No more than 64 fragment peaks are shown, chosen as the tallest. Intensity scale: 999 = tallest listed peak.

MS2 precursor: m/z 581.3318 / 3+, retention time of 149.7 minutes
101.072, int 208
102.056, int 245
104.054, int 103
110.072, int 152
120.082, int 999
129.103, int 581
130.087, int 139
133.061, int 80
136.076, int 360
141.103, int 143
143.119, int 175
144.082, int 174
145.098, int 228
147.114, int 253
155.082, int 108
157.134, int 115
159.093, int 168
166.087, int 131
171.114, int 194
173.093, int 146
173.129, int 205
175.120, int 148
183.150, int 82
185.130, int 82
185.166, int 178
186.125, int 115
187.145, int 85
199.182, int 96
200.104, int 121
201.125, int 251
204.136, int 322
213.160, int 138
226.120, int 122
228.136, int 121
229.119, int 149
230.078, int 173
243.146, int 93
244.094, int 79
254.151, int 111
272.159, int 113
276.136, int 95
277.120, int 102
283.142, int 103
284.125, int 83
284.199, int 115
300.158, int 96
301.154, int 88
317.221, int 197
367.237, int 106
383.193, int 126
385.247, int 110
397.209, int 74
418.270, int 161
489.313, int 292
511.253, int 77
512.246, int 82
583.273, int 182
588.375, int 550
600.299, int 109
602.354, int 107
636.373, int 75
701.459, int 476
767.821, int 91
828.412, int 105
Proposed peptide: QATVEALDNVIVATLGK
Reliability: secure, 99%
Modified residues: none; Chemical formula: C76H132N20O26; Monoisotopic mass: 1740.9622 Da; Cleavages seen: 10 of 16; From protein: cAMP-dependent protein kinase regulatory subunit (BCY1, Q9HEW1); Position in protein: 414-430; Protein's organism: Candida albicans; Residues the ladder does not order: Q1-A2, V4-A6, L7-D8, N9-V10, V12-A13
Assignments:
101.072, int 208 <a1>
102.056, int 245 <immonium E>
104.054, int 103 <?>
110.072, int 152 <?>
120.082, int 999 <?>
129.103, int 581 <y1-18>
130.087, int 139 <y1-17>
133.061, int 80 <?>
136.076, int 360 <?>
141.103, int 143 <?>
143.119, int 175 <?>
144.082, int 174 <?>
145.098, int 228 <?>
147.114, int 253 <y1>
155.082, int 108 <?>
157.134, int 115 <?>
159.093, int 168 <?>
166.087, int 131 <?>
171.114, int 194 <?>
173.093, int 146 <?>
173.129, int 205 <?>
175.120, int 148 <?>
183.150, int 82 <?>
185.130, int 82 <?>
185.166, int 178 <?>
186.125, int 115 <y2-18>
187.145, int 85 <?>
199.182, int 96 <?>
200.104, int 121 <b2>
201.125, int 251 <y4-17^2>
204.136, int 322 <y2>
213.160, int 138 <?>
226.120, int 122 <?>
228.136, int 121 <?>
229.119, int 149 <?>
230.078, int 173 <?>
243.146, int 93 <?>
244.094, int 79 <?>
254.151, int 111 <?>
272.159, int 113 <?>
276.136, int 95 <?>
277.120, int 102 <?>
283.142, int 103 <b3-18>
284.125, int 83 <b3-17>
284.199, int 115 <internal-IVA>
300.158, int 96 <internal-VEA>
301.154, int 88 <b3>
317.221, int 197 <y3>
367.237, int 106 <?>
383.193, int 126 <b4-17>
385.247, int 110 <internal-IVAT>
397.209, int 74 <?>
418.270, int 161 <y4>
489.313, int 292 <?>
511.253, int 77 <b5-18>
512.246, int 82 <?>
583.273, int 182 <b6-17>
588.375, int 550 <y6>
600.299, int 109 <b6>
602.354, int 107 <?>
636.373, int 75 <?>
701.459, int 476 <y7>
767.821, int 91 <?>
828.412, int 105 <b8>

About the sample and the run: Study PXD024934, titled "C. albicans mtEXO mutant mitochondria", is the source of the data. This one is from Candida albicans. Sample conditions: material: isolated mitochondria; extract: FASP trypsin digest. Protease used: trypsin. Mass spectrometer LTQ Orbitrap Elite, fragmentation HCD.